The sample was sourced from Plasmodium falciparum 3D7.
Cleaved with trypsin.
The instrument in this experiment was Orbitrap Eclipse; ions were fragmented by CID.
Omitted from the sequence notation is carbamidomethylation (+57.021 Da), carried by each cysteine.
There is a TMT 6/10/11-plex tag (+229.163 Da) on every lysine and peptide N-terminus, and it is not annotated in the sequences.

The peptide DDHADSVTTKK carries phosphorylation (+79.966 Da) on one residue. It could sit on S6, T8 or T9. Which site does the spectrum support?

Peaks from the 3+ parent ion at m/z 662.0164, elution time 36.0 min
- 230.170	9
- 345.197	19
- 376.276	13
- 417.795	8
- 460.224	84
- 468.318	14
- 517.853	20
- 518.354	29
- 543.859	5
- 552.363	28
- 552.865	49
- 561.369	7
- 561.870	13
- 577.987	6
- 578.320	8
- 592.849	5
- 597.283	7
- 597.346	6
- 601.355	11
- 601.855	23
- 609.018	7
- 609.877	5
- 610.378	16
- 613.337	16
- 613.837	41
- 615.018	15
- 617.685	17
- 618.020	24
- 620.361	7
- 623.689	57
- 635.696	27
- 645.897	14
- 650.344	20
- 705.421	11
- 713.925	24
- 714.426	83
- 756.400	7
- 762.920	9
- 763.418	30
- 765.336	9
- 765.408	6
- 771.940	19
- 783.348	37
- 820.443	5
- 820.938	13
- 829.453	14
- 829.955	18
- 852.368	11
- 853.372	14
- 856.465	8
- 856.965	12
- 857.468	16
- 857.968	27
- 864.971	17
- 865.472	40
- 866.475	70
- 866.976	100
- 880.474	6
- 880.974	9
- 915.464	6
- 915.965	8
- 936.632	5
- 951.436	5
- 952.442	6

Result: site S6, DDHADS[Phospho]VTTKK. The signal assigned to y4 2+ at 468.318 and y5 2+ at 517.853 is compatible with S6 and not with T8. With the modification on S6 there is a fit to y3 2+ at 417.795, y4 2+ at 468.318 and y5 2+ at 517.853; with it on T9 there is not.

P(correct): 98%
Fragment ions: y1 +K = 376.28, y3 2+ +TK = 417.80, y4 2+ +T = 468.32, y5 2+ +V = 517.85, y6 2+ +S[Phospho] = 601.36, y9 2+ +HAD = 762.92, b1 +D = 345.20, b2 +D = 460.22, b3 +H = 597.28, b5 +AD = 783.35, y6-H3PO4 2+ = 552.36, y7-H3PO4 2+ = 609.88, y9-H3PO4 2+ = 713.93, b5-H2O = 765.34, b6-H3PO4 = 852.37, b7-H3PO4 = 951.44, tag ion = 230.17, b7-H3PO4 13C = 952.44